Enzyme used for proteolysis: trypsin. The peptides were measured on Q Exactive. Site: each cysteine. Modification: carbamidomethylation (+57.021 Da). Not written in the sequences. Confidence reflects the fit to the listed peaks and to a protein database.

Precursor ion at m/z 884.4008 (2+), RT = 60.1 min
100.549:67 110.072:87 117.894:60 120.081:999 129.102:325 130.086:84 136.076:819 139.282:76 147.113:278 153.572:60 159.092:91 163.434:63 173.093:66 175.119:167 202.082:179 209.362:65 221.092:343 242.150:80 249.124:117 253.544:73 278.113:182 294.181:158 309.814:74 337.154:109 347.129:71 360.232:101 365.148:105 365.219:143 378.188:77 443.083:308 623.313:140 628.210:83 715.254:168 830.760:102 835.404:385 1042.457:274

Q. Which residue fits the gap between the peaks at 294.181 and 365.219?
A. They sit 71.038 apart, and that matches alanine (A) (residue mass 71.037).

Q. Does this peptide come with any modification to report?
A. No.

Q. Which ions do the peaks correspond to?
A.
ion	m/z
y1	147.113
y2	294.181
y3	365.219
y5	623.313
y9	1042.457
b2	221.092
b3	278.113
b4	365.148
y1-H2O	129.102
y1-NH3	130.086
b4-H2O	347.129
a4	337.154
internal-SN	202.082
internal-FT	249.124
imm(F)	120.081
imm(Y)	136.076

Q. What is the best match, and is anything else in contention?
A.
1. YGGSFTISNSMEEAFK	0.99

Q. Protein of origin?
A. Knotted carbamoyltransferase YgeW (ygeW, A0A0B7GWW4, Treponema phagedenis), residues 246 to 261.

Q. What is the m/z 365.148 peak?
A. That peak, m/z 365.148, is b4: the first 4 residues (YGGS), charge 1+.